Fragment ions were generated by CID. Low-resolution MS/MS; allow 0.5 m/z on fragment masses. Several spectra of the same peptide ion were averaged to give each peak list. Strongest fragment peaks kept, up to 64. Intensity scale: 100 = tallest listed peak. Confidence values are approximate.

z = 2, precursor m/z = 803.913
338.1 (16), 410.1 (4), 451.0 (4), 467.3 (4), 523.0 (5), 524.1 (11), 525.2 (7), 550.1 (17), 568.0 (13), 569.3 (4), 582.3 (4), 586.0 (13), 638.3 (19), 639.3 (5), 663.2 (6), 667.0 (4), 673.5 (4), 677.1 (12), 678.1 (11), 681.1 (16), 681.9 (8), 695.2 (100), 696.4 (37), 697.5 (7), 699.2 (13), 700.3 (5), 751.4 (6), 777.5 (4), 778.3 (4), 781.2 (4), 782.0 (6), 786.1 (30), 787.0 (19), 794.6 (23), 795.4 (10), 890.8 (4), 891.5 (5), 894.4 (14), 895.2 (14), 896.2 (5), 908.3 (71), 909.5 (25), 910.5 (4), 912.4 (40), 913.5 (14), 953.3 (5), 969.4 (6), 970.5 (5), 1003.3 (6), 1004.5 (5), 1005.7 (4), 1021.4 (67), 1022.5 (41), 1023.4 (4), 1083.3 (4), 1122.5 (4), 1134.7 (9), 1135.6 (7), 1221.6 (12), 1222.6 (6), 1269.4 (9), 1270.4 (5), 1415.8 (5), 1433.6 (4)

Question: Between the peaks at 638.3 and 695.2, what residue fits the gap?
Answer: A residue mass of 57.0, that of glycine (G), matches the observed gap of 56.9.

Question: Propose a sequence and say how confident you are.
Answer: AGVSASIINVGNGEYR (near certain)

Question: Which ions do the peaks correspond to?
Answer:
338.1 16 y2
410.1 4 none
451.0 4 none
467.3 4 none
523.0 5 none
524.1 11 y4
525.2 7 none
550.1 17 none
568.0 13 y10++
569.3 4 none
582.3 4 none
586.0 13 none
638.3 19 y5
639.3 5 y5 iso1
663.2 6 none
667.0 4 none
673.5 4 none
677.1 12 y6-H2O
678.1 11 none
681.1 16 none
681.9 8 none
695.2 100 y6
696.4 37 none
697.5 7 none
699.2 13 b8
700.3 5 b8 iso1
751.4 6 none
777.5 4 none
778.3 4 none
781.2 4 none
782.0 6 none
786.1 30 none
787.0 19 none
794.6 23 precursor-H2O++
795.4 10 none
890.8 4 none
891.5 5 none
894.4 14 b10-H2O
895.2 14 none
896.2 5 none
908.3 71 y8
909.5 25 none
910.5 4 none
912.4 40 b10
913.5 14 b10 iso1
953.3 5 none
969.4 6 b11
970.5 5 none
1003.3 6 y9-H2O
1004.5 5 none
1005.7 4 none
1021.4 67 y9
1022.5 41 y9 iso1
1023.4 4 none
1083.3 4 none
1122.5 4 b13-H2O
1134.7 9 none
1135.6 7 none
1221.6 12 y11
1222.6 6 y11 iso1
1269.4 9 b14
1270.4 5 b14 iso1
1415.8 5 none
1433.6 4 none

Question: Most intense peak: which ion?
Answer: That's y6 at m/z 695.2, in other words the last 6 residues (GNGEYR), charge 1+.

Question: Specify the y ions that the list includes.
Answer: y2, y4, y5, y6, y8, y9, y10 and y11.

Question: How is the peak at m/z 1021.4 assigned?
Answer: The m/z 1021.4 peak is y9, meaning the last 9 residues (INVGNGEYR), charge 1+.